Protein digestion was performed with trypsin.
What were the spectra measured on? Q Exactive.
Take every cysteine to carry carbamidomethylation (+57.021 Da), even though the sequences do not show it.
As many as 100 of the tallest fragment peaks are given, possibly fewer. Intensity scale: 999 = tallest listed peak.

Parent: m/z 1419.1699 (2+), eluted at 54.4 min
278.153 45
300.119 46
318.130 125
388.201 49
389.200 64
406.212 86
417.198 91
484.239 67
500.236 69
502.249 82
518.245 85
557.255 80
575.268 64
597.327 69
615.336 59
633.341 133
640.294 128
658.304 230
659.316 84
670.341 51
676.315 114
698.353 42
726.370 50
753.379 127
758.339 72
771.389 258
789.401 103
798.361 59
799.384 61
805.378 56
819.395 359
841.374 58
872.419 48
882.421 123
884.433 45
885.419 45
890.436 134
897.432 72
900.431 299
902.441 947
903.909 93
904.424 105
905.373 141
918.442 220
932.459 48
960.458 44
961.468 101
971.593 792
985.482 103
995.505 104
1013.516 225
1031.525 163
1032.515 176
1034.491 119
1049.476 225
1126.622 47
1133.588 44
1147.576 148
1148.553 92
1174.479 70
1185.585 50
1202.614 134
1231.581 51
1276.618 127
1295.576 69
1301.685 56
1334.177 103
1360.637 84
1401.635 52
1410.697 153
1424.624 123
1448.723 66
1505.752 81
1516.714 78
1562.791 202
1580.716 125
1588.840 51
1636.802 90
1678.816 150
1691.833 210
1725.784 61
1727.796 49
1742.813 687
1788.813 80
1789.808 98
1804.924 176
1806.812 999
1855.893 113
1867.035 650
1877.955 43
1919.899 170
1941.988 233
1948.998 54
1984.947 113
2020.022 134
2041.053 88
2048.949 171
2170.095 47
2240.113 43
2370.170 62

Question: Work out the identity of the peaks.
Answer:
  278.153 y2
  300.119 b3-H2O
  318.130 b3
  388.201 y3-H2O
  389.200 a4
  406.212 y3
  417.198 b4
  500.236 b5-H2O
  518.245 b5
  557.255 b6-H2O
  575.268 b6
  633.341 y5
  658.304 b7-H2O
  659.316 b7-H2O iso1
  676.315 b7
  771.389 b8-H2O
  789.401 b8
  884.433 y8-H2O
  885.419 y8-NH3
  890.436 a9
  900.431 b9-H2O
  902.441 y8
  903.909 y16²⁺
  904.424 y16²⁺ iso1
  918.442 b9
  960.458 y17²⁺
  985.482 y9-CH4SO
  1013.516 b10-H2O
  1031.525 b10
  1032.515 b10 iso1
  1049.476 y9
  1148.553 y10
  1231.581 y11-CH4SO
  1295.576 y11
  1360.637 y12-CH4SO
  1424.624 y12
  1516.714 y14-CH4SO
  1580.716 y14
  1742.813 y16-CH4SO
  1806.812 y16
  1855.893 y17-CH4SO
  1919.899 y17
  1984.947 y18-CH4SO
  2048.949 y18

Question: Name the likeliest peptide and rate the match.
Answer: TTDVTGTIELPEGVEM(+15.99)VM(+15.99)PGDNIQMK
Confidence in the match: very strong, 99%

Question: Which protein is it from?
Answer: Elongation factor Tu 2 (tuf2, Q7MYE8), residues 335 to 360; it is shared, with other genes numbering 1.

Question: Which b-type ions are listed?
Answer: b3, b4, b5, b6, b7, b8, b9 and b10.

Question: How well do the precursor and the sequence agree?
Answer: Against the calculated m/z of 1419.1663, the error is +2.5 ppm.